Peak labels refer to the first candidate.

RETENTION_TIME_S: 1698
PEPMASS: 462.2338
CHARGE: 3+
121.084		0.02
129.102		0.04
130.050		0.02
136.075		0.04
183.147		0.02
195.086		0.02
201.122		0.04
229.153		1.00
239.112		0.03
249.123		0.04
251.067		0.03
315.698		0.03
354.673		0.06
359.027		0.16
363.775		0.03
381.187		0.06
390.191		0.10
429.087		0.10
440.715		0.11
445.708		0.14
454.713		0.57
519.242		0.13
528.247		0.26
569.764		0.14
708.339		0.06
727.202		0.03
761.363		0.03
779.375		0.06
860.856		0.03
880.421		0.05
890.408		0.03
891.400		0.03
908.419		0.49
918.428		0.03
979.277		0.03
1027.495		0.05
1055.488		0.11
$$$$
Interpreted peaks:
y2	229.153
b2	239.112
FT internal	249.123
b6^2	354.673
b7-18^2	381.187
b7^2	390.191
b8-18^2	445.708
b8^2	454.713
b9-18^2	519.242
b9^2	528.247
b10-18^2	569.764
b6	708.339
b7-18	761.363
b7	779.375
a8	880.421
b8-18	890.408
b8	908.419
a9	1027.495
b9	1055.488
Call: HTRPTDAEFTPL, high
PTMs: none
Calculated monoisotopic mass: 1383.6783 Da
Share of listed intensity explained: 81%
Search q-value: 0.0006
Protein: tRNA pseudouridine synthase A (truA, I7FGI9)
Protein positions: 98-109
Taxon: Mycolicibacterium smegmatis
Specificity: one end was not made by the enzyme

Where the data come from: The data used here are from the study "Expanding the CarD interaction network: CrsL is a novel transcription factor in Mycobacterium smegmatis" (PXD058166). Source species: Mycolicibacterium smegmatis. The sample: material: cells; genotype: CarD-FLAG; treatment: anhydrotetracycline induction; dose: 1 ng/mL anhydrotetracycline; time: stationary phase (24 h); medium: Middlebrook 7H9 with 0.2% glycerol and 0.05% Tween 80; extract: anti-FLAG immunoprecipitation eluate. The proteins had been digested by trypsin. The measurements used Orbitrap Fusion Lumos as the mass spectrometer and HCD for fragmentation.